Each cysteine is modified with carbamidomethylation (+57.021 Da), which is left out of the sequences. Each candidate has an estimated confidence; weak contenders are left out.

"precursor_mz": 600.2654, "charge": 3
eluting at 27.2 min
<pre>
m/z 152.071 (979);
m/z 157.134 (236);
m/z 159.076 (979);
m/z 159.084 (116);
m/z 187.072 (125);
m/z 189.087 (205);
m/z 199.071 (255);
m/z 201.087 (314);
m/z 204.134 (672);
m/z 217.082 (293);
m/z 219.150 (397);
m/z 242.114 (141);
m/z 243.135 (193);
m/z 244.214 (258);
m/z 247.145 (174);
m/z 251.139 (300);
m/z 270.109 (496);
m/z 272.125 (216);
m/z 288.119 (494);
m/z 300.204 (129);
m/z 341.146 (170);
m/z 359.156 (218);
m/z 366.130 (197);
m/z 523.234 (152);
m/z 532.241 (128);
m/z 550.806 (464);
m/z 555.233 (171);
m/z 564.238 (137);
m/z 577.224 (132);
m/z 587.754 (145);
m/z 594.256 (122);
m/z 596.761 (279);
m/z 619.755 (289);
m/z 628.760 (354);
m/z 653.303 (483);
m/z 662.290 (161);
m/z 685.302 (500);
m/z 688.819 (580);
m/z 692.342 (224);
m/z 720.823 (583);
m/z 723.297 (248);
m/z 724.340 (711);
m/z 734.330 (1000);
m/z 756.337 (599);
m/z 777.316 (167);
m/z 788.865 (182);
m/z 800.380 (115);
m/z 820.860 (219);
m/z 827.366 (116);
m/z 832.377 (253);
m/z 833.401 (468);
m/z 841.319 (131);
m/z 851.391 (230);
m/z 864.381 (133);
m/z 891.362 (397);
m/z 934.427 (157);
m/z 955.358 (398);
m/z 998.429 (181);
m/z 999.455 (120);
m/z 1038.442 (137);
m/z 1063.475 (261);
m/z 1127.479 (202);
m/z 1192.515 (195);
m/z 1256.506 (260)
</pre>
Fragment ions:
| m/z | ion |
|---|---|
| 159.076 | b2 |
| 204.134 | y2 |
| 270.109 | b3-H2O |
| 272.125 | int EAA |
| 288.119 | b3 |
| 341.146 | b4-H2O |
| 359.156 | b4 |
| 532.241 | y9-CH4SO++ |
| 555.233 | y9-H2O++ |
| 564.238 | y9++ |
| 577.224 | y5-NH3 |
| 594.256 | y5 |
| 596.761 | y10-CH4SO++ |
| 619.755 | y10-H2O++ |
| 628.760 | y10++ |
| 653.303 | y11-CH4SO++ |
| 685.302 | y11++ |
| 688.819 | y12-CH4SO++ |
| 720.823 | y12++ |
| 723.297 | y6 |
| 724.340 | y13-CH4SO++ |
| 756.337 | y13++ |
| 788.865 | y14-CH4SO++ |
| 820.860 | y14++ |
| 832.377 | y15-CH4SO++ |
| 851.391 | y7 |
| 864.381 | y15++ |
| 934.427 | y8-CH4SO |
| 998.429 | y8 |
| 1063.475 | y9-CH4SO |
| 1127.479 | y9 |
| 1192.515 | y10-CH4SO |
| 1256.506 | y10 |
Proposed peptide: ASEAALEEM(+15.99)KEQM(+15.99)DGK
Match probability: 99%
Other candidates: none in contention
Modified residues: oxidation on M9 and oxidation on M13
Precursor error: -0.9 ppm
Cleavages seen: 12 of 15
Source protein: Myosin heavy chain (EHI_140720, C4M3P4)
Observed mass: 1797.774 Da
Stretches of unproven order: Q12-D14, G15-K16

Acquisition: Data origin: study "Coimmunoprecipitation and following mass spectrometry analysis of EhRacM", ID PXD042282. The sample material stems from Entamoeba histolytica HM-1:IMSS. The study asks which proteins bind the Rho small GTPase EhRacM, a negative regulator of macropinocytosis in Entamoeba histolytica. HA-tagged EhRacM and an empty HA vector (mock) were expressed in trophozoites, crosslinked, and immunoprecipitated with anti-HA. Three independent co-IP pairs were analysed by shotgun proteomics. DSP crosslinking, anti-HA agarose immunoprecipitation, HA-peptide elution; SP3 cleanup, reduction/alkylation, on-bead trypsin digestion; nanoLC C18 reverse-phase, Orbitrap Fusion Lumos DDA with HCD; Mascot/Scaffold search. The sample: strain: HM-1:IMSS; material: trophozoites; genotype: HA-EhRacM overexpression; treatment: DSP crosslinking; medium: BIS medium; extract: anti-HA co-immunoprecipitation eluate. Enzyme used for proteolysis: trypsin. Analysis was carried out on Orbitrap Fusion Lumos.